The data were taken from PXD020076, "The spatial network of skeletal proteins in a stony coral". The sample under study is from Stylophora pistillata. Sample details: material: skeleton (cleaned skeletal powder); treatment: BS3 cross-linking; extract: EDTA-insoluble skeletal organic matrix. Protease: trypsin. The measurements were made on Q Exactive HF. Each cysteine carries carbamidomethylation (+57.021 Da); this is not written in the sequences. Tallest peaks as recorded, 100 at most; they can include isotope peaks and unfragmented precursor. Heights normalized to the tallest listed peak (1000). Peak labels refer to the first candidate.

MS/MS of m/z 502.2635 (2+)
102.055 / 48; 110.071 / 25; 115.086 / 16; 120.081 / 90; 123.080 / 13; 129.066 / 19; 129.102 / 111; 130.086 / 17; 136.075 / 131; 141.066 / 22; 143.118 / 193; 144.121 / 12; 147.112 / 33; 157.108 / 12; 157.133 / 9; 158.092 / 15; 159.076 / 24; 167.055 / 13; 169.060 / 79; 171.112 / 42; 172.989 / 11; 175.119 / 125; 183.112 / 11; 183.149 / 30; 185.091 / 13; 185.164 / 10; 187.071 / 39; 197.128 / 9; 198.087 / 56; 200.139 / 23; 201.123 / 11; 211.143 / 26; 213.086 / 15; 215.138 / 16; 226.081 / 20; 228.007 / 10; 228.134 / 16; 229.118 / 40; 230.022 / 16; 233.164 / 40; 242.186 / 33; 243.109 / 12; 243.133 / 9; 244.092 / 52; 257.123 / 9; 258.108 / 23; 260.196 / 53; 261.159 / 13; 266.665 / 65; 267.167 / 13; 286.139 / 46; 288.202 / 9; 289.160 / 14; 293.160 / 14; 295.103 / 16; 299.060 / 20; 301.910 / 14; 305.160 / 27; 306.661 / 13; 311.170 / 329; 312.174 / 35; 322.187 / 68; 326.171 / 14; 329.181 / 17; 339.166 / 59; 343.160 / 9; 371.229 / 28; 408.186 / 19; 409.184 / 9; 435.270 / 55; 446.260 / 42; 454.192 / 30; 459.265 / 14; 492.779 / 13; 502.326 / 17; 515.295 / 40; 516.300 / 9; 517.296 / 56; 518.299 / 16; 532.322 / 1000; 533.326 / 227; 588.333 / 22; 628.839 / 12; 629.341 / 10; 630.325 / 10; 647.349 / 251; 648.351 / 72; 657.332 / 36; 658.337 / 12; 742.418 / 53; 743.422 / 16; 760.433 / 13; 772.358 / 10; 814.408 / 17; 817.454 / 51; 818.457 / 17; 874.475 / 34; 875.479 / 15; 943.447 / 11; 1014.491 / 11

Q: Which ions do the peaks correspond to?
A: 532.322 is y4 | 647.349 is y5 | 533.326 is y4 M+1 | 143.118 is int. GI-CO | 175.119 is y1 | 120.081 is immonium F | 169.060 is b2-H2O | 648.351 is y5 M+1 | 322.187 is y2 | 266.665 is y4(2+) | 339.166 is b4-H2O | 435.270 is y3 | 742.418 is y6-H2O | 244.092 is b3 | 817.454 is y7 | 102.055 is a1 | 286.139 is int. GID | 171.112 is int. GI | 233.164 is int. LF-CO | 515.295 is y4-NH3 | 229.118 is int. ID | 187.071 is b2 | 874.475 is y8 | 454.192 is b5-H2O | 183.149 is int. PL-CO | 305.160 is y2-NH3 | 211.143 is int. PL | 159.076 is a2 | 226.081 is b3-H2O | 818.457 is y7 M+1 | 228.134 is int. GGI | 743.422 is y6-H2O M+1 | 213.086 is int. DP | 158.092 is y1-NH3 | 875.479 is y8 M+1 | 326.171 is int. IDP | 760.433 is y6 | 185.091 is int. DP-CO | 267.167 is y4(2+) M+1 | 261.159 is int. LF | 157.108 is y1-H2O | 144.121 is int. GI-CO M+1 | 201.123 is int. ID-CO | 630.325 is y5-NH3 | 516.300 is y4-NH3 M+1 | 343.160 is int. GGID

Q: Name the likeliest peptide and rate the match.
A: EGGIDPLFR (high)

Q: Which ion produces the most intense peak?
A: The signal at m/z 532.322 is annotated y4: the last 4 residues (PLFR), charge 1+.